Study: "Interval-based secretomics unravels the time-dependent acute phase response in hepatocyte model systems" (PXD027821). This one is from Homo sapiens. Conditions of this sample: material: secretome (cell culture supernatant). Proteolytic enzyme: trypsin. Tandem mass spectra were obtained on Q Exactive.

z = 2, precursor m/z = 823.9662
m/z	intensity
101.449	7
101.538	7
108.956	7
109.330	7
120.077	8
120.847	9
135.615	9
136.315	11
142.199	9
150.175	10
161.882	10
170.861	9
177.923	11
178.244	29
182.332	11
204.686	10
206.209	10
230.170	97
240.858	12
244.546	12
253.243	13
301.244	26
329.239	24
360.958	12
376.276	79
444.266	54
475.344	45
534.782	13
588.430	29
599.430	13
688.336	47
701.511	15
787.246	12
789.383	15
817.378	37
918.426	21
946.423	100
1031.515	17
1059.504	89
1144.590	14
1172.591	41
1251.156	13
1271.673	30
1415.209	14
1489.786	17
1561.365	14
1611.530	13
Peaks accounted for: cleaved tag (230.170), a1 (301.244), b1 (329.239), y1 (376.276), b2 (444.266), y2 (475.344), y3 (588.430), b4 (688.336), y4 (701.511), a5 (789.383), b5 (817.378), a6 (918.426), b6 (946.423), a7 (1031.515), b7 (1059.504), a8 (1144.590), b8 (1172.591)
What it could be:
#1 [+229.1629]-VDEDEEIIVK[+229.1629] | secure
Molecular formula: C67[13C]8H125N13[15N]2O25; Calculated monoisotopic mass: 1645.9180 Da; Error: -0.1 ppm; Explained intensity: 67%; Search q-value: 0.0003; Source protein: Vacuolar fusion protein CCZ1 homolog (CCZ1, P86791); Protein positions: 423-432; Taxon: Homo sapiens; Residues the ladder does not order: E3-D4